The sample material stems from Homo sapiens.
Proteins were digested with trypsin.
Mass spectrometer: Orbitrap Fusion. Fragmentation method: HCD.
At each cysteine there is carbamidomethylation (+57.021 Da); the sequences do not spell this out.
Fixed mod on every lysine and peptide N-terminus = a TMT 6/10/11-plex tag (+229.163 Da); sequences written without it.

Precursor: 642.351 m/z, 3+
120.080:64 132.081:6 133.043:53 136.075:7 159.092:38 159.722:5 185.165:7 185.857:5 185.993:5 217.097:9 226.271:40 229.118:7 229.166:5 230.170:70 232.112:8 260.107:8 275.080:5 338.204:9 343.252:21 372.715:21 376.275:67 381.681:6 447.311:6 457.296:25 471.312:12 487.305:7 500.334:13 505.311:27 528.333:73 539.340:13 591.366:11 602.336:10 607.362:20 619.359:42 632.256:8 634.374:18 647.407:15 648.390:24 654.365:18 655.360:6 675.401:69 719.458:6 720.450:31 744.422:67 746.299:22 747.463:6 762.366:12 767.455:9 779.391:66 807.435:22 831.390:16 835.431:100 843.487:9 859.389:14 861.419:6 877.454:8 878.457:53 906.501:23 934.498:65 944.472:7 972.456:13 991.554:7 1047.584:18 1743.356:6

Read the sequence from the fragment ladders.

The precursor is at m/z 642.351, its charge is 3+, and its neutral mass is 1924.031 Da.

y ladder, starting at 19.018 for water plus a proton, read from the C-terminus:
y1 376.275: +357.257 = K(+229.16)
y3 619.359: +243.084 = a gap consistent with D + Q, or E + N, or G + W
y4 779.391: +160.032 = C(+57.02)
y5 878.457: +99.066 = V
Step from the last y ion to MH+: 1046.58 = a gap of unknown composition

b series, N-terminal end first, starting from the mass of a proton (1.007):
b1 343.252: +342.245 = L/I with the terminal +229.16
b2 457.296: +114.044 = N
b3 528.333: +71.037 = A
b4 675.401: +147.068 = F
b5 835.431: +160.030 = C(+57.02)
b6 934.498: +99.067 = V
b7 1047.584: +113.086 = L/I

Sequence with mass gaps: LNAFCVLVC{243.084}K. Any L could be I.

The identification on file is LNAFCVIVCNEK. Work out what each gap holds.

243.084 = NE (calculated 243.086)
Peptide mass: 1924.032 Da (calculated).

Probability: 0.99
Assignments: y1 +K (376.28) | y3 +NE (619.36) | y4 +C (779.39) | y5 +V (878.46) | b1 +L (343.25) | b2 +N (457.30) | b3 +A (528.33) | b4 +F (675.40) | b5 +C (835.43) | b6 +V (934.50) | b7 +I (1047.58) | y2-H2O (487.31) | y3-NH3 (602.34) | y4-NH3 (762.37) | y4-NH3 2+ (381.68) | a3 (500.33) | a4 (647.41) | a5 (807.44) | a6 (906.50) | int CV-CO (232.11) | int CV (260.11) | int CN (275.08) | imm(F) (120.08) | imm(C(cam)) (133.04) | whole tag (230.17)